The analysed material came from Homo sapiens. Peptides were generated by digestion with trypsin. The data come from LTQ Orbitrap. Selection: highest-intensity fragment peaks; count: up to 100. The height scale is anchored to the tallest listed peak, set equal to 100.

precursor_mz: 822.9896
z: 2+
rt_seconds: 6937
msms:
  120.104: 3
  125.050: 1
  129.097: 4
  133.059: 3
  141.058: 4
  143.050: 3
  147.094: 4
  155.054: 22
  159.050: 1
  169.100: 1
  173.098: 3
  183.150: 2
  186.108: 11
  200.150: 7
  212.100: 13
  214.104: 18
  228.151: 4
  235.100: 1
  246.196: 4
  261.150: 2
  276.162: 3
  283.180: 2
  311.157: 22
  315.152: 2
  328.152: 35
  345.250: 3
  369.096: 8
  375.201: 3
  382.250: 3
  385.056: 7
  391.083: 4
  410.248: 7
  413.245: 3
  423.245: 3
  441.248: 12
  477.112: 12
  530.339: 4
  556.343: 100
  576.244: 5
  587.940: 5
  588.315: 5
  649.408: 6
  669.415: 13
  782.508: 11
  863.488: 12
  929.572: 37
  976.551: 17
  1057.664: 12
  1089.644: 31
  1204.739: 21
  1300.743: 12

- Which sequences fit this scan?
  * NVNIFKFIIPNVVK | confident

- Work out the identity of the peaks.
  345.250: y3
556.343: y5
782.508: y7
929.572: y8
1057.664: y9
1204.739: y10
441.248: b4
588.315: b5
863.488: b7
976.551: b8
1089.644: b9
1300.743: b11
423.245: b7-H2O²⁺
375.201: internal-NIF

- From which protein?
  L-lactate dehydrogenase A chain (LDHA, P00338), residues 113 to 126.